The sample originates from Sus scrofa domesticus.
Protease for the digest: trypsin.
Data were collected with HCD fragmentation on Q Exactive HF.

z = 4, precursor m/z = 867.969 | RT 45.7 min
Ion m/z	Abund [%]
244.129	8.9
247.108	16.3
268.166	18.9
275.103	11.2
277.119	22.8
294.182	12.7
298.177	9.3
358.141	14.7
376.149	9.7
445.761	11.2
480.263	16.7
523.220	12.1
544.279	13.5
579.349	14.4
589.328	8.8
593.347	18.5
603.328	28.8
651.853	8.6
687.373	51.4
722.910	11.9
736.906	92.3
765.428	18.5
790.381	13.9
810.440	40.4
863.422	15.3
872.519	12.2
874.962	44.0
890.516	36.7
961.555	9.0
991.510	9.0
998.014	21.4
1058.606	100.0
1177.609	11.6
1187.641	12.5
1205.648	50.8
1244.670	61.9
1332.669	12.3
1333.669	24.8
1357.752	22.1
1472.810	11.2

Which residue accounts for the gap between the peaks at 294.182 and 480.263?
It works out to 186.081, which fits tryptophan (W) (residue mass 186.079).

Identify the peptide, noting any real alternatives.
TLKPVHC[Carbamidomethyl]AQGLPAVFEYTVLGEPAPTVLWFK (99%)

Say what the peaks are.
internal GLP	268.166
internal FE	277.119
y2	294.182
internal PTV	298.177
y7²⁺	445.761
y3	480.263
internal PAVFE	544.279
internal PAPTVL	579.349
y4	593.347
b11²⁺	603.328
b12²⁺	651.853
b13²⁺	687.373
b14²⁺	736.906
b15²⁺	810.440
b16²⁺	874.962
y7	890.516
y8	961.555
b18-H2O²⁺	998.014
y9	1058.606
y10	1187.641
b11	1205.648
y11	1244.670
y12	1357.752
b14	1472.810

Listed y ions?
y2, y3, y4, y7, y8, y9, y10, y11 and y12.

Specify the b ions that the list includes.
b11, b12, b13, b14, b15 and b16.

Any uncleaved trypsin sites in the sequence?
Missed cleavages: none.

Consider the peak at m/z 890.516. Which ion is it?
The peak at m/z 890.516 is the ion y7, which here means the last 7 residues (PTVLWFK), charge 1+.